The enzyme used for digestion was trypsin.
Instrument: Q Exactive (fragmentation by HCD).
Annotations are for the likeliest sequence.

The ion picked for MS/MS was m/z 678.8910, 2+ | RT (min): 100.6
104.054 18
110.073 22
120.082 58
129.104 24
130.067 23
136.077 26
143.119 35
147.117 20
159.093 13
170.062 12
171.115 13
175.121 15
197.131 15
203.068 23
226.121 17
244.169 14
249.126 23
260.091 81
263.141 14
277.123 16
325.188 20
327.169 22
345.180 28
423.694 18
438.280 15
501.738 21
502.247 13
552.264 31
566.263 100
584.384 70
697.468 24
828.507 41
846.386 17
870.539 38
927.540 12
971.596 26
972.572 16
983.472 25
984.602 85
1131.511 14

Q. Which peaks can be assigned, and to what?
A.
m/z 104.054: Imm-M
m/z 129.104: y1-H2O
m/z 147.117: y1
m/z 203.068: b2
m/z 260.091: b3
m/z 325.188: int. PQV
m/z 584.384: y5
m/z 697.468: y6
m/z 828.507: y7
m/z 984.602: y9

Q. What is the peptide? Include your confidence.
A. SDGIGVMLPQVLK
Assignment confidence: 99%

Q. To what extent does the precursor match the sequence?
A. +14.1 ppm, based on a calculated m/z of 678.8814.

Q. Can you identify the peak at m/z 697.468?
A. m/z 697.468: y6, the last 6 residues (LPQVLK), charge 1+.

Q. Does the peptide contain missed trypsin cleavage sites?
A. Count: 0.

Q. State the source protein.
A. DNA mismatch repair protein Msh6 (MSH6, P52701), residues 648 to 660.